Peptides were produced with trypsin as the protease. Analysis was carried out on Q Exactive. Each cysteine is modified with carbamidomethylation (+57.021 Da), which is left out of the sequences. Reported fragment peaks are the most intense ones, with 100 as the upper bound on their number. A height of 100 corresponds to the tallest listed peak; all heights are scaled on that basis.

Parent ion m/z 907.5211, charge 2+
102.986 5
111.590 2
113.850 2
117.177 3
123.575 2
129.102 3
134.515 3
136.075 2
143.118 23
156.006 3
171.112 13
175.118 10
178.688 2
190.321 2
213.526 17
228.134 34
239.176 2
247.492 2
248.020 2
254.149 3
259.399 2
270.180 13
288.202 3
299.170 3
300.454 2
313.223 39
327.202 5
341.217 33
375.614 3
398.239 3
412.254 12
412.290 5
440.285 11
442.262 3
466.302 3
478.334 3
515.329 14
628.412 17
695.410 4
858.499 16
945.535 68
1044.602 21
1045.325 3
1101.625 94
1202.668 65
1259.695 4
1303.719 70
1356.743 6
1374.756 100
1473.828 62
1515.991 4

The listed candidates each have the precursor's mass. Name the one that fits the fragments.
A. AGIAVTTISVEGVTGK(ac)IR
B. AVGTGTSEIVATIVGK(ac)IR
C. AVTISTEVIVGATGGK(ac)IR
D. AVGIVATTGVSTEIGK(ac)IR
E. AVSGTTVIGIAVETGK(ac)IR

Candidate D: AVGIVATTGVSTEIGK(ac)IR. Ion matches (b and y): 5 for A, 6 for B, 5 for C, 17 for D and 5 for E.

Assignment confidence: 0.99
Fragment assignments: 175.118 is y1, 288.202 is y2, 515.329 is y4, 628.412 is y5, 858.499 is y7, 945.535 is y8, 1044.602 is y9, 1101.625 is y10, 1202.668 is y11, 1303.719 is y12, 1374.756 is y13, 1473.828 is y14, 171.112 is b2, 228.134 is b3, 341.217 is b4, 440.285 is b5, 1356.743 is b15, 695.410 is b8-18, 143.118 is a2, 313.223 is a4, 412.290 is a5, 270.180 is internal-VGI